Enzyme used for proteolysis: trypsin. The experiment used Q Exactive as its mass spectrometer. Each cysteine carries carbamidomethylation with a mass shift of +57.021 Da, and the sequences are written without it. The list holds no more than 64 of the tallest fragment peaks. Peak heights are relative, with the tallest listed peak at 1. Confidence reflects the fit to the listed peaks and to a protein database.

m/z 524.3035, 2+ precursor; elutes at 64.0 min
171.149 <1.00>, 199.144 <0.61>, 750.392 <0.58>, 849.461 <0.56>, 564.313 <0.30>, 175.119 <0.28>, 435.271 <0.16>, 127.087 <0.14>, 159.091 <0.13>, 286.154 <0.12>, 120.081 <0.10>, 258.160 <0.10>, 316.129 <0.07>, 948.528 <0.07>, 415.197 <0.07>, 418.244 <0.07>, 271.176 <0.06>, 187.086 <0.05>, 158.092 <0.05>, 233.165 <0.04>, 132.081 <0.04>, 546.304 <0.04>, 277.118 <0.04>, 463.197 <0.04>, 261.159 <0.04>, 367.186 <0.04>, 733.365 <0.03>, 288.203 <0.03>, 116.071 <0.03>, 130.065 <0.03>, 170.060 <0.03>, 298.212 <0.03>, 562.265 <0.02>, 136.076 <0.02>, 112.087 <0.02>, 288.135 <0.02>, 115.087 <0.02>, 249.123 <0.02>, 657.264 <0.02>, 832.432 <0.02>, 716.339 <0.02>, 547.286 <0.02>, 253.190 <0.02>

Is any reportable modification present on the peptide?
None.

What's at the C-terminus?
Arginine, written R.

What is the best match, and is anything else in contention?
VVVWEFLR (almost certain)

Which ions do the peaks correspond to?
112.087 [imm. R-NH3], 120.081 [imm. F], 158.092 [y1-NH3], 159.091 [imm. W], 171.149 [a2], 175.119 [y1], 199.144 [b2], 233.165 [int(FL-CO)], 249.123 [int(EF-CO)], 258.160 [int(VW-CO)], 261.159 [int(FL)], 271.176 [y2-NH3], 277.118 [int(EF)], 286.154 [int(VW)], 288.135 [int(WE-CO)], 288.203 [y2], 298.212 [b3], 316.129 [int(WE)], 367.186 [y5-NH3++], 415.197 [int(VWE)], 418.244 [y3-NH3], 435.271 [y3], 463.197 [int(WEF)], 546.304 [y4-H2O], 547.286 [y4-NH3], 562.265 [int(VWEF)], 564.313 [y4], 733.365 [y5-NH3], 750.392 [y5], 832.432 [y6-NH3], 849.461 [y6], 948.528 [y7]

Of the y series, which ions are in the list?
y1, y2, y3, y4, y5, y6 and y7.

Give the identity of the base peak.
That's a2 at m/z 171.149, in other words the first 2 residues (VV), charge 1+, minus CO.

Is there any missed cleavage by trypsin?
None were missed.

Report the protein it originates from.
ATPase (Synpcc7942_2148, Q31L91), residues 172 to 179.